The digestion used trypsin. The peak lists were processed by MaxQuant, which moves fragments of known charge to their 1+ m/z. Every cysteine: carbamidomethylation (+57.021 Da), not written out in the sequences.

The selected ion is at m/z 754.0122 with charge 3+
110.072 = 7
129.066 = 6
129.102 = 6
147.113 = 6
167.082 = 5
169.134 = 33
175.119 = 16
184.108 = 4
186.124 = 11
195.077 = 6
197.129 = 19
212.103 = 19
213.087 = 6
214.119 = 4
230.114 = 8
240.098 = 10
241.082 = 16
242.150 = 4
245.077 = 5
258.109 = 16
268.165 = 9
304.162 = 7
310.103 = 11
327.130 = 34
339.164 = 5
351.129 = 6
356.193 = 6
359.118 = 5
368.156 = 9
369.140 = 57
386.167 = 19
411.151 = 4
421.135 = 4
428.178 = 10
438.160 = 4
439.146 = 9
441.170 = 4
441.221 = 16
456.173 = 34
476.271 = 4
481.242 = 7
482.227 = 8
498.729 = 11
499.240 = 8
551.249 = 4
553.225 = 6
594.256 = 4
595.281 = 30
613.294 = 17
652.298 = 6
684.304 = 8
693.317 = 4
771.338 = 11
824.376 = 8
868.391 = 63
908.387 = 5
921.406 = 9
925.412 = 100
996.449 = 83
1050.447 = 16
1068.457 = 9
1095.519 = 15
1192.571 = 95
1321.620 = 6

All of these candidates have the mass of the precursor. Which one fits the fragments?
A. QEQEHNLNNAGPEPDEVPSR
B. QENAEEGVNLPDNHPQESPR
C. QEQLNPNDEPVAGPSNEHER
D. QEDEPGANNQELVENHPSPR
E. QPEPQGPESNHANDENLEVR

Best fit: C

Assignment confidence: confident
Peak assignments:
110.072  immonium H
129.066  AG internal
169.134  PV-28 internal
175.119  y1
184.108  NP-28 internal
197.129  PV internal
212.103  NP internal
230.114  a2
240.098  b2-18
241.082  b2-17
242.150  QL internal
245.077  DE internal
258.109  b2
268.165  PVA internal
304.162  y2
327.130  PND internal
356.193  QLN internal
359.118  NDE internal
368.156  b3-18
369.140  b3-17
386.167  b3
428.178  PSNE internal
441.170  NPND internal
441.221  y3
456.173  PNDE internal
481.242  b4-18
482.227  b4-17
498.729  y9^2
553.225  PNDEP internal
595.281  b5-18
613.294  b5
652.298  PNDEPV internal
684.304  y5
693.317  b6-17
771.338  y6
868.391  y7
908.387  y8-17
921.406  b8-18
925.412  y8
996.449  y9
1050.447  b9-18
1068.457  b9
1095.519  y10
1192.571  y11
1321.620  y12